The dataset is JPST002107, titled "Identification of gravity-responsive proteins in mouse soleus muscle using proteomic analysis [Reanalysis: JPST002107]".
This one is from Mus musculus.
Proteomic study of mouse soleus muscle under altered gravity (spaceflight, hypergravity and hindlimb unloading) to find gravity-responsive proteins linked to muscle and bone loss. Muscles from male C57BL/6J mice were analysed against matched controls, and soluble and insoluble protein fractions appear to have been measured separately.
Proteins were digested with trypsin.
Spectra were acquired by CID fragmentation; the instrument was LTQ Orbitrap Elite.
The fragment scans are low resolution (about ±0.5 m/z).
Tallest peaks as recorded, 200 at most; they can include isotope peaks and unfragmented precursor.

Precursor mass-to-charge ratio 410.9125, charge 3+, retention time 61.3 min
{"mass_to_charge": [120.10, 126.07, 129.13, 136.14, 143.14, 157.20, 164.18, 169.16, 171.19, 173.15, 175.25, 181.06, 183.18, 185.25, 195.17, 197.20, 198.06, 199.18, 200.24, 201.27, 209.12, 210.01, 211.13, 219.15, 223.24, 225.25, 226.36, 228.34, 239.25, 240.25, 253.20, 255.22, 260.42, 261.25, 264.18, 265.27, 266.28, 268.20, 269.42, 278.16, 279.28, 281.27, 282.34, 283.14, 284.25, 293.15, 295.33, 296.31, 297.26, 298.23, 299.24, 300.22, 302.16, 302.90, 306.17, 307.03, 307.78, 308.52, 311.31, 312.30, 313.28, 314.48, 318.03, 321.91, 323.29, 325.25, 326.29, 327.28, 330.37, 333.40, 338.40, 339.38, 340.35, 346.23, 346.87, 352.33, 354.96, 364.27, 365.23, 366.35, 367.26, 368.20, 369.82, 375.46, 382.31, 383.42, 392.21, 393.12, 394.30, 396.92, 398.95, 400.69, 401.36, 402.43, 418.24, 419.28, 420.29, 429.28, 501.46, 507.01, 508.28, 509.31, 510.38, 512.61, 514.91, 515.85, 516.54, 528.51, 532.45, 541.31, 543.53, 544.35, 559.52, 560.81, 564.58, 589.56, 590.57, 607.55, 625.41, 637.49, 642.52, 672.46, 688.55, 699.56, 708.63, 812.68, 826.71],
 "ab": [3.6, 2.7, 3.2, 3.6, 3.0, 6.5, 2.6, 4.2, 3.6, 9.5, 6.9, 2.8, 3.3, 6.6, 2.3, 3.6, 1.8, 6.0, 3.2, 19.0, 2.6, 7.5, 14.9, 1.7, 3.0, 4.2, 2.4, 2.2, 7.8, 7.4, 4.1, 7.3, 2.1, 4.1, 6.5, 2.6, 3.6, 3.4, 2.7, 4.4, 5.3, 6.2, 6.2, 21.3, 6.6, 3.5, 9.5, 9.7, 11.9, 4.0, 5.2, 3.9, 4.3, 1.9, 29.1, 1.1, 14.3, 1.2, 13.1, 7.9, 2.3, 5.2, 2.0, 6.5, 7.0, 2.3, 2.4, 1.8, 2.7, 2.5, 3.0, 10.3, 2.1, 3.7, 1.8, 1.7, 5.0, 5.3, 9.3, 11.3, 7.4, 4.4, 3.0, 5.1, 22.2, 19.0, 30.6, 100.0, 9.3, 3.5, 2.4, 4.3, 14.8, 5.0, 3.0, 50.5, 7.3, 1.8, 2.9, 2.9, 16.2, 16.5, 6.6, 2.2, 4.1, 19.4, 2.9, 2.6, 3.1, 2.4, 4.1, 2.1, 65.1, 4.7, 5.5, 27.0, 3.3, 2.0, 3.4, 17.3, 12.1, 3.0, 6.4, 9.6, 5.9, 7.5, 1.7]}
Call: ISDKVVGILMR (99%)
Modifications: none | Error: -0.7 ppm | Intensity explained: 31% | Bonds covered: 7 of 10 | Source protein: Actin-binding Rho-activating protein (Abra, Q8BUZ1) | Residues: 337-347 | Measured neutral mass: 1229.716 Da | Order not shown by the fragments: D3-V5, L9-M10
Matched peaks:
  173.15 a2
  175.25 y1
  201.27 b2
  295.33 y5++
  306.17 y2 or y8+++
  401.36 y3-H2O
  402.43 y3-H2O isotope
  419.28 y3
  420.29 y3 isotope
  515.85 y9++
  532.45 y4
  543.53 b5
  559.52 y10++
  589.56 y5
  590.57 y5 isotope
  642.52 b6
  688.55 y6
  699.56 b7
  812.68 b8